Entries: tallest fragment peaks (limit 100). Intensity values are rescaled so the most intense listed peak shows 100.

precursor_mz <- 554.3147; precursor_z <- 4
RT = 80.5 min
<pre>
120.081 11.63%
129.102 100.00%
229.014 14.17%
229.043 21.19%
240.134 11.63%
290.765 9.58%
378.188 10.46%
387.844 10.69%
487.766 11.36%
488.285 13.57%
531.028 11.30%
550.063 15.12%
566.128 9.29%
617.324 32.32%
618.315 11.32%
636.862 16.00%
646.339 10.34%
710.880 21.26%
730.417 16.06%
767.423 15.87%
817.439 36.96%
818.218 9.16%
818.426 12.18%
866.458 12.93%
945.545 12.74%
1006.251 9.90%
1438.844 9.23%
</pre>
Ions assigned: 488.29 y4, 617.32 y5, 730.42 y6, 817.44 y7, 945.55 y8, 636.86 y11++, 866.46 y15++, 240.13 b2-NH3, 120.08 b2-H2O++, 550.06 precursor-NH3++++
Candidate: KQIITDKDDLVKSIEELAR (prob. 0.90)
Modified residues: none | Molecular formula: C96H168N26O33 | Calculated mass: 2213.2267 Da | Intensity explained: 38% | Bonds covered: 7 of 18 | Protein: Vacuolar protein sorting-associated protein 37A (VPS37A, Q8NEZ2) | Protein positions: 263-281 | Protein's organism: Homo sapiens | Precursor neutral mass: 2213.230 Da | Residues the ladder does not order: K1-I4, T5-D8, D9-V11, E16-R19

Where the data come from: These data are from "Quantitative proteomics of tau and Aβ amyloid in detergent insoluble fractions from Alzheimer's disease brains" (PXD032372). The origin of the sample is Homo sapiens. Conditions of this sample: material: frontal cortex; clinical group: Alzheimer's disease. The protease used was Lys-N. MS instrument: Orbitrap Eclipse | fragmentation: HCD.